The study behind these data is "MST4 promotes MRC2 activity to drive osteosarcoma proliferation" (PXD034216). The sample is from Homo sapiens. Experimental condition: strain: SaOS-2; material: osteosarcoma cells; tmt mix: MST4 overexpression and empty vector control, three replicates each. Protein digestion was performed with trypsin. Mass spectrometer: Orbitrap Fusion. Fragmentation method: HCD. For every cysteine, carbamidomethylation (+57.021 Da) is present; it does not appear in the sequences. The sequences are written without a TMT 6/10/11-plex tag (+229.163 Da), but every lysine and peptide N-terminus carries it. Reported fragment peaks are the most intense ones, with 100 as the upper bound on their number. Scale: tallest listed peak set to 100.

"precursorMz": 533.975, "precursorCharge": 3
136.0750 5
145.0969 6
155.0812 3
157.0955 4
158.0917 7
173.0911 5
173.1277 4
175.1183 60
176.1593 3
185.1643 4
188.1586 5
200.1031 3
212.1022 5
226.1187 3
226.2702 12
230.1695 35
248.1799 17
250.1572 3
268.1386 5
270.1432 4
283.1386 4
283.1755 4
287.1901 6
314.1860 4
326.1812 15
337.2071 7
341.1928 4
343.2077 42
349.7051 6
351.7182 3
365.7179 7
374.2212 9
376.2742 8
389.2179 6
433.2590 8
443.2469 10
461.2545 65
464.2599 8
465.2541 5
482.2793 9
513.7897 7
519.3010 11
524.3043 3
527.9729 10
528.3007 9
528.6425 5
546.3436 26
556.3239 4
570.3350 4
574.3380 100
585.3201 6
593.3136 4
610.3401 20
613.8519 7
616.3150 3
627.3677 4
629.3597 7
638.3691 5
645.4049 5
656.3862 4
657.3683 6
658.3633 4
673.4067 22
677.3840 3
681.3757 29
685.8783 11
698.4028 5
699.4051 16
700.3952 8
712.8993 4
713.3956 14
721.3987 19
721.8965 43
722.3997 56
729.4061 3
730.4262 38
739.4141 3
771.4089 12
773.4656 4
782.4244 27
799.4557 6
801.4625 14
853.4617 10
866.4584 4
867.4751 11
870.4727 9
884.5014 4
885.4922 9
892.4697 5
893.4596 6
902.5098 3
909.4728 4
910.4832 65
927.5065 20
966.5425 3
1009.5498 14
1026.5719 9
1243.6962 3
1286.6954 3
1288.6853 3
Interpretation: GSSLVGATAQRPAR
Confidence: 99%
Also possible: none
Calculated monoisotopic mass: 1598.9055 Da
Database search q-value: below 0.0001
Taxon: Homo sapiens
Precursor neutral mass: 1598.903 Da
Order not fixed by the main ion series: P12-A13
Peak assignments: 175.1183: y1; 343.2077: y3; 250.1572: y4^2; 627.3677: y5; 314.1860: y5^2; 698.4028: y6; 349.7051: y6^2; 799.4557: y7; 927.5065: y9; 464.2599: y9^2; 1026.5719: y10; 513.7897: y10^2; 570.3350: y11^2; 613.8519: y12^2; 657.3683: y13^2; 287.1901: b1; 374.2212: b2; 461.2545: b3; 574.3380: b4; 673.4067: b5; 730.4262: b6; 801.4625: b7; 902.5098: b8; 629.3597: b11^2; 713.3956: b13^2; 158.0917: y1-17; 326.1812: y3-17; 482.2793: y4-17; 610.3401: y5-17; 681.3757: y6-17; 341.1928: y6-17^2; 782.4244: y7-17; 853.4617: y8-17; 910.4832: y9-17; 1009.5498: y10-17; 443.2469: b3-18; 556.3239: b4-18; 884.5014: b8-18; 433.2590: a3; 546.3436: a4; 773.4656: a7; 527.9729: precursor-18^3; 528.3007: precursor-17^3; 145.0969: int. AT-28; 155.0812: int. AT-18; 157.0955: int. VG; 173.0911: int. AT; 200.1031: int. AQ; 230.1695: tag ion